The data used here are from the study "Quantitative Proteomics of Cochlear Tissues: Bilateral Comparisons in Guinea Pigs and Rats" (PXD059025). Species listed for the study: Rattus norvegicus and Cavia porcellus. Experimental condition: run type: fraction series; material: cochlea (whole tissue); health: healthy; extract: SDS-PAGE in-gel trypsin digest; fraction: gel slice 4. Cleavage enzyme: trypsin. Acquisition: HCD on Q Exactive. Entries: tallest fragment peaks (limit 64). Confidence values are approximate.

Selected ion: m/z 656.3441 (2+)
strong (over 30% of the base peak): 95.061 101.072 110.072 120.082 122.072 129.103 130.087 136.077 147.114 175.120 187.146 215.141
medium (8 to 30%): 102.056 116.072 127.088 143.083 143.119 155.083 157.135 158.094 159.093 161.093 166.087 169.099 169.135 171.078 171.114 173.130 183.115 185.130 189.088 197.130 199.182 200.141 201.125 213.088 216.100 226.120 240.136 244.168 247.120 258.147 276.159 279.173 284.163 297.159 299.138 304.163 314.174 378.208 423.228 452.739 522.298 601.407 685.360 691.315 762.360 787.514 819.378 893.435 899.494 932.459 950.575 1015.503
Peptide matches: {"GPAAAAHDAGITIF": 0.90}
Modifications: none; Monoisotopic mass: 1310.6619 Da; Error: +8.9 ppm; Explained intensity: 24%; Cleavages seen: 9 of 13; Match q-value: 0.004; Precursor neutral mass: 1310.674 Da; Specificity: one end was not made by the enzyme
Peak labels: 166.087 [y1], 279.173 [y2], 155.083 [b2], 226.120 [b3], 297.159 [b4], 691.315 [b8], 762.360 [b9], 819.378 [b10], 932.459 [b11], 1015.503 [b12-H2O], 127.088 [a2], 240.136 [internal-PAA], 110.072 [H immonium], 120.082 [F immonium]